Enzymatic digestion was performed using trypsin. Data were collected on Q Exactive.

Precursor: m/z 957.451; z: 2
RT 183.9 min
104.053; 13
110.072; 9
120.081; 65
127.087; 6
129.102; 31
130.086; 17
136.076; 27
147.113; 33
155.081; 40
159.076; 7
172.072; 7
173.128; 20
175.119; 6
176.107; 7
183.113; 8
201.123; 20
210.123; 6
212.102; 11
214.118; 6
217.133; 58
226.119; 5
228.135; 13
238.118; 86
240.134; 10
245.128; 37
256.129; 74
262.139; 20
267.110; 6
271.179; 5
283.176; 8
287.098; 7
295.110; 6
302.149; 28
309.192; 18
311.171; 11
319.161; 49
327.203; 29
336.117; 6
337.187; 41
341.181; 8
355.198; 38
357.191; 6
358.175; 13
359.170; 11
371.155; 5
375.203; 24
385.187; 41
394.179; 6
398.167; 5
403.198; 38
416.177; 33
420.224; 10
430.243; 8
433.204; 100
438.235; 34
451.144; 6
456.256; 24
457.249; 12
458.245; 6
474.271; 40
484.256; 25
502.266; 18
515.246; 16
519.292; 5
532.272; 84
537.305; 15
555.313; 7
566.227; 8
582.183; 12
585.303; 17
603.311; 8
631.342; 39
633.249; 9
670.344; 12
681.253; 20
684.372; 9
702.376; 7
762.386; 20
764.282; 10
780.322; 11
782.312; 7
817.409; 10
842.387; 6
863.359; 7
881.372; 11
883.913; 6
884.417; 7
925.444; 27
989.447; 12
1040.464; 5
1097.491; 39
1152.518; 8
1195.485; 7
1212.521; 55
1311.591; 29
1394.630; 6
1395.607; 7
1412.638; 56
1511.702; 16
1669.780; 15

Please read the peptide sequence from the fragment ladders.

The precursor appears at m/z 957.451 with charge 2+; its neutral mass is 1912.887 Da.

y series, C-terminal end first, starting from the mass of water plus a proton (19.018):
y1 147.113: +128.095 = K
y2 262.139: +115.026 = D
y3 319.161: +57.022 = G
y4 433.204: +114.043 = N
y5 532.272: +99.068 = V
y6 631.342: +99.070 = V
y7 762.386: +131.044 = M
y8 925.444: +163.058 = Y
y9 1040.464: +115.020 = D
y10 1097.491: +57.027 = G
y11 1212.521: +115.030 = D
y12 1311.591: +99.070 = V
y13 1412.638: +101.047 = T
y14 1511.702: +99.064 = V
y16 1669.780: +158.078 = a gap that could be A + S, or G + T
Between the last y ion and the whole peptide (MH+): 244.11 = a gap that could be F + P, or L/I + M

Start at 1.007 (a proton) and follow the b series from the N-terminus:
b2 245.128: +244.121 = a gap that could be F + P, or L/I + M
b3 302.149: +57.021 = G
b4 403.198: +101.049 = T
b5 502.266: +99.068 = V
b6 603.311: +101.045 = T
b7 702.376: +99.065 = V
b8 817.409: +115.033 = D
b10 989.447: +172.038 = a gap that could be D + G
b11 1152.518: +163.071 = Y

Combined: <gap 244.121>GTVTVDGDYMVVNGDK. These steps give only the mass of each gap.

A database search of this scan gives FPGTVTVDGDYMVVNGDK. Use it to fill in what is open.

244.121 = FP (calculated 244.121)
Total: 1912.888 Da calculated, 1912.887 Da from the precursor.

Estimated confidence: confident
Peak assignments:
* 104.05 = imm(M)
* 120.08 = imm(F)
* 127.09 = int PG-CO
* 129.10 = y1-H2O
* 130.09 = y1-NH3
* 136.08 = imm(Y)
* 147.11 = y1
* 155.08 = int PG
* 159.08 = int GT
* 172.07 = int NG
* 173.13 = int TV-CO
* 183.11 = int TV-H2O
* 201.12 = int TV
* 214.12 = int VN
* 217.13 = a2
* 238.12 = int PGT-H2O
* 245.13 = b2
* 256.13 = int PGT
* 262.14 = y2
* 287.10 = int NGD
* 295.11 = int YM
* 302.15 = b3
* 319.16 = y3
* 336.12 = int GDY
* 355.20 = int PGTV
* 375.20 = a4
* 385.19 = b4-H2O
* 394.18 = int YMV
* 403.20 = b4
* 416.18 = y4-NH3
* 433.20 = y4
* 451.14 = int DGDY
* 474.27 = a5
* 484.26 = b5-H2O
* 502.27 = b5
* 515.25 = y5-NH3
* 532.27 = y5
* 555.31 = int PGTVTV
* 585.30 = b6-H2O
* 603.31 = b6
* 631.34 = y6
* 684.37 = b7-H2O
* 702.38 = b7
* 762.39 = y7
* 817.41 = b8
* 883.91 = y17²⁺
* 884.42 = y17²⁺ M+1
* 925.44 = y8
* 989.45 = b10
* 1040.46 = y9
* 1097.49 = y10
* 1152.52 = b11
* 1195.49 = y11-NH3
* 1212.52 = y11
* 1311.59 = y12
* 1394.63 = y13-H2O
* 1395.61 = y13-NH3
* 1412.64 = y13
* 1511.70 = y14
* 1669.78 = y16